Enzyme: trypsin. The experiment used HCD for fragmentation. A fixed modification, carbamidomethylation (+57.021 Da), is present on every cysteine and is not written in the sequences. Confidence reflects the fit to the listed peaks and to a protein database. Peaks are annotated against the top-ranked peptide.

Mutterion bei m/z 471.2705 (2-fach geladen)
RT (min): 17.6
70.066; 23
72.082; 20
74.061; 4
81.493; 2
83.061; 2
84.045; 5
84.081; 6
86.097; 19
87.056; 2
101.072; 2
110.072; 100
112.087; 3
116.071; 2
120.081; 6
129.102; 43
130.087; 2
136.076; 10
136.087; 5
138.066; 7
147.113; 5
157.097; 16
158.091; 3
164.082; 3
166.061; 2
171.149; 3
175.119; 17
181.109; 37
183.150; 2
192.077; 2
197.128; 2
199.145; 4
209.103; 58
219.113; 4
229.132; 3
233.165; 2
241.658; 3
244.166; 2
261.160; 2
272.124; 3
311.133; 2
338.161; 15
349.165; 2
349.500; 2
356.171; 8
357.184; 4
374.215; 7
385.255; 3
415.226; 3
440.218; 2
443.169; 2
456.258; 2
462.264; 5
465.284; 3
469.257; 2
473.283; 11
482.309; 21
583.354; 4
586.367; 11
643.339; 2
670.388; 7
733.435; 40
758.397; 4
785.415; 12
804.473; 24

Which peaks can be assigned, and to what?
y1 +R (175.12); y4 +GAA (374.22); y5 +V (473.28); y6 +I (586.37); y7 +F (733.44); y8 +A (804.47); b2 +HA (209.10); b3 +F (356.17); b4 +I (469.26); y1-17 (158.09); y2-17 (229.13); y5-17 (456.26); b3-18 (338.16); a2 (181.11); p-18^2+ (462.26); VG-28 internal (129.10); VG internal (157.10); AF internal (219.11); FI-28 internal (233.17); FI internal (261.16); immonium V (72.08); immonium L/I (86.10); immonium H (110.07); immonium R-17 (112.09); immonium F (120.08)

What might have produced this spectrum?
HAFIVGAAR
How sure: 0.99

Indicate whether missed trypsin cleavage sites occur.
None present.